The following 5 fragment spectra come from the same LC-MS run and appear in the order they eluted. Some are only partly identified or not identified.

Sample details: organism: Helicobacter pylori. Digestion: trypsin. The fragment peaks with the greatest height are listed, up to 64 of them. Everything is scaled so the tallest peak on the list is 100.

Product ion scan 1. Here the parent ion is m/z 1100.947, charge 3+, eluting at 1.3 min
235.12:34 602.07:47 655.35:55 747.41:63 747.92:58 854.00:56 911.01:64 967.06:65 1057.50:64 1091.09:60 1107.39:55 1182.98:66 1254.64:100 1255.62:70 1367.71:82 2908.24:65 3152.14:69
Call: IAPHIPIHLSTQANVLNLLDAQVFYDLGVK with an M+1 precursor 55%
Marked peaks:
b14^2: 747.41
b18^2: 967.06
y11: 1254.64
y12: 1367.71

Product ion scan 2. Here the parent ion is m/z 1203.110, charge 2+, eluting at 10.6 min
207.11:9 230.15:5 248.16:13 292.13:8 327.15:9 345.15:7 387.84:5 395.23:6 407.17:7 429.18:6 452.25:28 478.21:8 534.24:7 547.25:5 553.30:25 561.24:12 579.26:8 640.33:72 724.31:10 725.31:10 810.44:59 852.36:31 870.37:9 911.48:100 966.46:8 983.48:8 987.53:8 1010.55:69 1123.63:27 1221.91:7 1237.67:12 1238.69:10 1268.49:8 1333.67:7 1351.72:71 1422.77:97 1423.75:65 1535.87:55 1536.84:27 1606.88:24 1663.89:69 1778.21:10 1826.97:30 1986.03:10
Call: AYWGTYGALANNIVTGLSTGFTK 75%
Marked peaks:
a2: 207.11
y2-H2O: 230.15
y2: 248.16
internal YGA: 292.13
internal WGT-H2O: 327.15
internal WGT: 345.15
y3: 395.23
internal YWG: 407.17
y4: 452.25
b4: 478.21
y5: 553.30
b5-H2O: 561.24
b5: 579.26
y6: 640.33
b6-H2O: 724.31
y8: 810.44
b8-H2O: 852.36
b8: 870.37
y9: 911.48
b9: 983.48
y10: 1010.55
y11: 1123.63
y12: 1237.67
y13: 1351.72
y14: 1422.77
y16: 1606.88
y17: 1663.89
y18: 1826.97

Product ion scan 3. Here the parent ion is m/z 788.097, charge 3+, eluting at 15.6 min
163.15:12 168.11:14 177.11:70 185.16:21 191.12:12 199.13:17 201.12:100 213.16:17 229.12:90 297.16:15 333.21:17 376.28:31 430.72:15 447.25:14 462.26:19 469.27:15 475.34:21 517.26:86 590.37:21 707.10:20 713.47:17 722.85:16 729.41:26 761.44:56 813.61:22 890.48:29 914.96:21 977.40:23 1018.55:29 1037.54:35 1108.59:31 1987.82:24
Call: unassigned

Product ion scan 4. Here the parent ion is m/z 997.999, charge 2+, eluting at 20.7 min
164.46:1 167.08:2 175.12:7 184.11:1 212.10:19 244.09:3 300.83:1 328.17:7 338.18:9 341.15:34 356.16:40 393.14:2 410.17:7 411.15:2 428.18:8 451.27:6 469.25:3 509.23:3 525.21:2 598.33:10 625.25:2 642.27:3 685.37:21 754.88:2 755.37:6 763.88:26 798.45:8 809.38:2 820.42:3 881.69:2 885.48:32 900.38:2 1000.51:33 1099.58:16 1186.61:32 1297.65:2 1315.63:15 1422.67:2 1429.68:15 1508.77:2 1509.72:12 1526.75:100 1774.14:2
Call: C[+39.9949]VLLPNESVDSLSFLYR 70%
Marked peaks:
y1: 175.12
internal PN-CO: 184.11
internal PN: 212.10
internal NE: 244.09
a3: 328.17
y2: 338.18
internal PNE: 341.15
b3: 356.16
internal PNES: 428.18
y3: 451.27
b4: 469.25
y4: 598.33
internal PNESVD: 642.27
y5: 685.37
y13-H2O^2: 754.88
y13-NH3^2: 755.37
y13^2: 763.88
y6: 798.45
b7: 809.38
y14^2: 820.42
y7: 885.48
y8: 1000.51
y9: 1099.58
y10: 1186.61
y13-NH3: 1509.72
y13: 1526.75

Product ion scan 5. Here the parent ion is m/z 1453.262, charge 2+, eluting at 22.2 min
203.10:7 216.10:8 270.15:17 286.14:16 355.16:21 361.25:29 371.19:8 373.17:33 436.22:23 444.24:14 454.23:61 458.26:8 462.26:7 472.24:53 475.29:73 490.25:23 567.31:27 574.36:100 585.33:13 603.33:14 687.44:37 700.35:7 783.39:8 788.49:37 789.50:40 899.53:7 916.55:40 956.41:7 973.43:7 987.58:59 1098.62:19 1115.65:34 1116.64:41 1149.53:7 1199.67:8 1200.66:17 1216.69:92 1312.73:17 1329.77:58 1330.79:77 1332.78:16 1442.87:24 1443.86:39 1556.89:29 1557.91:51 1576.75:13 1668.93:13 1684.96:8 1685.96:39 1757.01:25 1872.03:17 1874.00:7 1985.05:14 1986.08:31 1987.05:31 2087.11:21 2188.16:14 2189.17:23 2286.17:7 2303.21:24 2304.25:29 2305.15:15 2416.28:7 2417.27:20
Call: TTTSVIDTTNDAQN[+0.9840]LLTQAQTIVNTLK 70%; alternatively TTTSVIDTTNDAQ[+0.9840]NLLTQAQTIVNTLK 25%
Marked peaks for the first candidate:
b2: 203.10
internal TN: 216.10
b3-H2O: 286.14
y3: 361.25
b4-H2O: 373.17
y4-NH3: 458.26
a5: 462.26
b5-H2O: 472.24
y4: 475.29
b5: 490.25
y5: 574.36
b6-H2O: 585.33
b6: 603.33
y6: 687.44
b7-H2O: 700.35
y7: 788.49
y8-NH3: 899.53
y8: 916.55
y9: 987.58
y10-NH3: 1098.62
y10: 1115.65
y10+i: 1116.64
b11: 1149.53
y11-NH3: 1199.67
y11: 1216.69
y12-NH3: 1312.73
y12: 1329.77
y13: 1442.87
y13+i: 1443.86
y14: 1557.91
b15: 1576.75
y15-NH3: 1668.93
y15: 1685.96
y16: 1757.01
y17: 1872.03
y18: 1986.08
y19: 2087.11
y20: 2188.16
y20+i: 2189.17
y21-NH3: 2286.17
y21: 2303.21
y22: 2416.28
y22+i: 2417.27